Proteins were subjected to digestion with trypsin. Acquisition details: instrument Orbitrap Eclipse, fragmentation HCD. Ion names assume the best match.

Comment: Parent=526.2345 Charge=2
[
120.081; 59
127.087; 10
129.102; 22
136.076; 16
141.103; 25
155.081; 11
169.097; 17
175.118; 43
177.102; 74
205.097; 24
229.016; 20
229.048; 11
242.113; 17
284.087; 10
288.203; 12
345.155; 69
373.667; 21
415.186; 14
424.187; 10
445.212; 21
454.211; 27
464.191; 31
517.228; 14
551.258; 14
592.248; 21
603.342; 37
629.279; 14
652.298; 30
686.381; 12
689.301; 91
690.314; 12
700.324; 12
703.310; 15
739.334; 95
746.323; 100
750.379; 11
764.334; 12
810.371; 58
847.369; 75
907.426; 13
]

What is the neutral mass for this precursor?
1050.454 Da, from (m/z − 1.00728) × 2.

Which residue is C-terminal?
Arginine (R)

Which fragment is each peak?
F immonium = 120.081 | internal GP-28 = 127.087 | internal GP = 155.081 | y1 = 175.118 | a2 = 177.102 | b2 = 205.097 | y5^2 = 345.155 | y6^2 = 373.667 | y7-18^2 = 415.186 | y7^2 = 424.187 | y3 = 464.191 | p-18^2 = 517.228 | y4 = 592.248 | y5 = 689.301 | y6 = 746.323 | y7 = 847.369

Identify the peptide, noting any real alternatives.
1. GFTGPQC[+57.0215]ER 99%

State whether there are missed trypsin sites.
No, none.

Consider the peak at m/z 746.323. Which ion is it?
For m/z 746.323, the assignment is y6: the last 6 residues (GPQCER), charge 1+.

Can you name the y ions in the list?
y1, y3, y4, y5, y6 and y7.